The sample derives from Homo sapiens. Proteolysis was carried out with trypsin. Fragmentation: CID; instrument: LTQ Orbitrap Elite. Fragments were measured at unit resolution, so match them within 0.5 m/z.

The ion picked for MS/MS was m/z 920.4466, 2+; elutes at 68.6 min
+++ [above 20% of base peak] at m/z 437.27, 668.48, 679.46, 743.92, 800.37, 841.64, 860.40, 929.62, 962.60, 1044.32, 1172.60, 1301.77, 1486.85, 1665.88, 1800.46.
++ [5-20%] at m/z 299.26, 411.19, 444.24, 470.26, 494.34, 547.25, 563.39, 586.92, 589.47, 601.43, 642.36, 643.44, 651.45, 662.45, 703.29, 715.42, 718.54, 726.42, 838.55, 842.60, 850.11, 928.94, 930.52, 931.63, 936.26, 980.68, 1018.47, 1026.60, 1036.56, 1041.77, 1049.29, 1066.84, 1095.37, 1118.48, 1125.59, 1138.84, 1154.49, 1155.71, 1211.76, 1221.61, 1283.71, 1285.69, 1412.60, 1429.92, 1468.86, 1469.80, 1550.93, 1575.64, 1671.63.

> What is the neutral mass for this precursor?
In daltons, 1838.879, from (m/z − 1.00728) × 2.

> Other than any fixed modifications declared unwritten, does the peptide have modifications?
Yes, the peptide is modified: formylation on the N-terminus.

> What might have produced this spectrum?
[Formyl]-IVLGQEQDSYGGKFDR
Certainty: 90%
Could also be: -

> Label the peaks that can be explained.
y13 1486.85, y8 929.62, y6 679.46, y11 1301.77, y13^2 743.92, y10 1172.60, y14^2 800.37, b6 668.48, b15 1665.88, y3 437.27, b9-H2O 980.68, y12 1429.92, b6-NH3 or y11^2 651.45, y11-H2O 1283.71, b14 1550.93, y10-NH3 1155.71, y10^2 586.92, b4 411.19, y6-NH3 662.45, y12^2 715.42, y9-H2O 1026.60, y8+i 930.52, y15^2 850.11